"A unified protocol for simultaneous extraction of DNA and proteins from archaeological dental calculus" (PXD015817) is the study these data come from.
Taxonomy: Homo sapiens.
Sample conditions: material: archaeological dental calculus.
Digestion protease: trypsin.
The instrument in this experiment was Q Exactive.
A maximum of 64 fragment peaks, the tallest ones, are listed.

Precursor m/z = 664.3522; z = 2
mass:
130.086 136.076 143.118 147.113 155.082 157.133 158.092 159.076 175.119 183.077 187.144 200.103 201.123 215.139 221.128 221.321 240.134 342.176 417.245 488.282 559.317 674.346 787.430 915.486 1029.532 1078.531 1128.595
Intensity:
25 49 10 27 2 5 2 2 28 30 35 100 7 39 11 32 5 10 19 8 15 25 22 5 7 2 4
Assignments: 158.09 -> y1-NH3 | 175.12 -> y1 | 183.08 -> b2-NH3 | 200.10 -> b2 | 342.18 -> internal NVQ | 417.25 -> y3 | 674.35 -> y5 | 787.43 -> y6 | 915.49 -> y7 | 1128.60 -> y9
Proposed sequence: QANVQIQEIQ(+0.98)R
Match confidence: probable, 85%
Also possible: QAVNQIQEIQ(+0.98)R (outside chance, 10%)
The peaks leave doubt about the order of one residue pair.
PTMs: deamidation on Q10
Molecular formula: C55H94N18O20
Cleavages seen: 6 of 10
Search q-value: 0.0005
Organism: Homo sapiens
Measured neutral mass: 1326.690 Da
Stretches of unproven order: Q1-A2, N3-V4, Q7-E8, I9-Q10